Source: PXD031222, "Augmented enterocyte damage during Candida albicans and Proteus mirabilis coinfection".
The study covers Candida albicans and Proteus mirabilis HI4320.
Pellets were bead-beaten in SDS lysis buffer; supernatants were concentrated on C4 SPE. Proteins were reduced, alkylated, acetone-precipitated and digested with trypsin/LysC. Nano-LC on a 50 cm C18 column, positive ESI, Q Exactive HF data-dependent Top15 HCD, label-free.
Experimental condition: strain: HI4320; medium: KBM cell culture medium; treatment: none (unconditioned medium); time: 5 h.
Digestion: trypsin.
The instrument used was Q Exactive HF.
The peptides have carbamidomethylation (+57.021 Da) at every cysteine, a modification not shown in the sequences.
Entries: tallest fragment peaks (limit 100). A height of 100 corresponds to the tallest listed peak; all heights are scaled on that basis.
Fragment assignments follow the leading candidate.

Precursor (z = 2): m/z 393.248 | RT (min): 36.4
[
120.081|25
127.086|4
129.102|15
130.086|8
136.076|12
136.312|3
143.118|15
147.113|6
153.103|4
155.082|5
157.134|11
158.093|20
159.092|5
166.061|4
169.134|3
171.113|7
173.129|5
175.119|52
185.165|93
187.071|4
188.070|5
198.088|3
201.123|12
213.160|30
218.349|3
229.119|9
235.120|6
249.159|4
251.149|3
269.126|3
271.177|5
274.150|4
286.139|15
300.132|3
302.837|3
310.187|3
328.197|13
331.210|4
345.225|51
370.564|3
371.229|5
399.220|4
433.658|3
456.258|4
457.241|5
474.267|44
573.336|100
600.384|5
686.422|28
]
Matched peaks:
- 573.336: y5
- 185.165: a2
- 175.119: y1
- 345.225: y3
- 474.267: y4
- 213.160: b2
- 686.422: y6
- 158.093: y1-17
- 286.139: internal-VEG
- 143.118: internal-GI-28
- 328.197: y3-17
- 201.123: internal-VE-28
- 229.119: internal-VE
- 171.113: internal-GI
- 271.177: y2-17
- 457.241: y4-17
- 456.258: y4-18
- 187.071: internal-EG
Best hit: VLVEGIR
Probability: 0.99
Chemical formula: C35H64N10O10 | Theoretical neutral mass: 784.4807 Da | Backbone bonds with an ion: 5 of 6 | Protein's organism: Proteus mirabilis